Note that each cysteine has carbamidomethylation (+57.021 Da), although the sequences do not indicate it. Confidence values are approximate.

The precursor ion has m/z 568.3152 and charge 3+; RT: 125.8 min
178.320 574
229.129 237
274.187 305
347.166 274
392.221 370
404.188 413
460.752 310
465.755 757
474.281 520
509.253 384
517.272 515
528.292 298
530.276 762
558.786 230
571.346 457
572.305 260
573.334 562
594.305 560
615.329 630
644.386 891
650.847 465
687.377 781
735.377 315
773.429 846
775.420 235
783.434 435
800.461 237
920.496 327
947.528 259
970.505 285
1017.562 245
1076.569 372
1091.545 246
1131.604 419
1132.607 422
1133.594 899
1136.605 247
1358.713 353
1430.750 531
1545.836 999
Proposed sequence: KQLADNLFEGLWLR
Reliability: 0.99
PTMs: none | Calculated monoisotopic mass: 1701.9202 Da | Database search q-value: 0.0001 | Neutral mass: 1701.924 Da | Order not fixed by the main ion series: K1-Q2, L3-D5, W12-L13
Identified fragments: {"y(3)-NH3(2+)": 229.129, "c(2)": 274.187, "b(7)(2+)": 392.221, "y(7)(2+)": 460.752, "b(8)(2+)": 465.755, "y(3)": 474.281, "b(9)(2+)": 530.276, "b(10)(2+)": 558.786, "z(4)": 571.346, "c(5)": 573.334, "b(11)(2+)": 615.329, "y(5)": 644.386, "c(6)": 687.377, "y(6)": 773.429, "b(7)": 783.434, "c(7)": 800.461, "y(7)": 920.496, "c(8)": 947.528, "z(8)": 1017.562, "c(9)": 1076.569, "z(9)": 1131.604, "z(9)+H": 1132.607, "c(10)": 1133.594, "z(12)": 1430.750, "c(13)": 1545.836}

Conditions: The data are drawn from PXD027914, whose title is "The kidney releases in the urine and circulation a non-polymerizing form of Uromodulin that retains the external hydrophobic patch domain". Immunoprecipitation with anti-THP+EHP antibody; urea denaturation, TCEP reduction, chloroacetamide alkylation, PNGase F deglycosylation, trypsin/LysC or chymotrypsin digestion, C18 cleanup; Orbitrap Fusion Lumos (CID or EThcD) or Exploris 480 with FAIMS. Conditions of this sample: organism: Homo sapiens; method: Orbitrap Fusion Lumos, trypsin digest, EThcD. Proteins were proteolysed with trypsin. Fragment ions were generated by EThcD.